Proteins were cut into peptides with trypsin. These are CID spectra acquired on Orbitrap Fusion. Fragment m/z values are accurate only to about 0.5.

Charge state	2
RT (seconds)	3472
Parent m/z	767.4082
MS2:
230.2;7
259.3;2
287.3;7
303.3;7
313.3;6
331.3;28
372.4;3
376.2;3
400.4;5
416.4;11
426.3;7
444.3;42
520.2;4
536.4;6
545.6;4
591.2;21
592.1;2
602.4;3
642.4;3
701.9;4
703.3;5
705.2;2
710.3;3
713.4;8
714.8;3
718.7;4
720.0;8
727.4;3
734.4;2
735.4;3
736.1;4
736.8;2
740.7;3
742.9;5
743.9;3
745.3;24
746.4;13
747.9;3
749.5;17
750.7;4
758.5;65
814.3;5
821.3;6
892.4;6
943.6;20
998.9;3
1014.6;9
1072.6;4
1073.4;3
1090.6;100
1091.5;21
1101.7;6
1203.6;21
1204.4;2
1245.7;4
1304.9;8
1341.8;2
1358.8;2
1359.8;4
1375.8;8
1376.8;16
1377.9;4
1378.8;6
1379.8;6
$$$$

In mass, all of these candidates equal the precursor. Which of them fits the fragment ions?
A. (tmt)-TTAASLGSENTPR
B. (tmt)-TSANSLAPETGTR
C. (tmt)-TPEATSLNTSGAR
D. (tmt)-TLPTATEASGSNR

(tmt)-TLPTATEASGSNR, choice D. Tally of matched b and y ions: 5 for A, 4 for B, 6 for C and 20 for D.

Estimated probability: 99%
Fragment annotation:
| m/z | ion |
|---|---|
| 303.3 | a1 |
| 331.3 | b1 |
| 376.2 | y3 |
| 416.4 | a2 |
| 426.3 | b2-H2O |
| 444.3 | b2 |
| 520.2 | y5 |
| 591.2 | y6 |
| 592.1 | y6 isotope |
| 602.4 | y12 2+ |
| 642.4 | b4 |
| 703.3 | y7-NH3 |
| 713.4 | b5 |
| 758.5 | parent-H2O 2+ |
| 821.3 | y8 |
| 892.4 | y9 |
| 943.6 | b7 |
| 1014.6 | b8 |
| 1090.6 | y11 |
| 1091.5 | y11 isotope |
| 1101.7 | b9 |
| 1203.6 | y12 |
| 1245.7 | b11 |
| 1341.8 | b12-H2O |
| 1359.8 | b12 |